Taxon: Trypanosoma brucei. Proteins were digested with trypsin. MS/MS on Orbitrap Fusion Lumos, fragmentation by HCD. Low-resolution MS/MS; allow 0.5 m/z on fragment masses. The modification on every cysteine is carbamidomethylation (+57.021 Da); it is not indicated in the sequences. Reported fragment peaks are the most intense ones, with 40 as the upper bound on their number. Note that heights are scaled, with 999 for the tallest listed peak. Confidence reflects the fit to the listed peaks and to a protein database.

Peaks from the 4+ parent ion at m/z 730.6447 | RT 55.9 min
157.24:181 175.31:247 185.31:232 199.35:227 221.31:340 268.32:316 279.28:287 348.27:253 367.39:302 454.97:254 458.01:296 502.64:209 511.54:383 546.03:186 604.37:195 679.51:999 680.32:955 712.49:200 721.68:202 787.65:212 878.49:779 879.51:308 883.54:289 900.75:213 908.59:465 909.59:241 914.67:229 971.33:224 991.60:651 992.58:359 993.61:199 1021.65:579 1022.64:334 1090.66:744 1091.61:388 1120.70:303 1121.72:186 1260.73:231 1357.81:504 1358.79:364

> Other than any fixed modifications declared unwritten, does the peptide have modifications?
Modifications to report: none.

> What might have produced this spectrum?
GVATVHNTQLVLLDTPGIVICNGEKDR, probability 0.99

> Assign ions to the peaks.
679.51 b7, 878.49 y7, 1090.66 y9, 991.60 y8, 1021.65 b10, 1357.81 y12, 908.59 b9, 1091.61 y9 isotope, 511.54 b10²⁺, 1358.79 y12 isotope, 992.58 y8 isotope, 1022.64 b10 isotope, 879.51 y7 isotope, 1120.70 b11, 454.97 b9²⁺, 175.31 y1, 909.59 b9 isotope, 1260.73 y11, 900.75 y16²⁺, 787.65 y14²⁺, 604.37 y5, 546.03 y9²⁺, 1121.72 b11 isotope, 157.24 b2

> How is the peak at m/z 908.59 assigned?
What appears at m/z 908.59 is b9, namely the first 9 residues (GVATVHNTQ), charge 1+.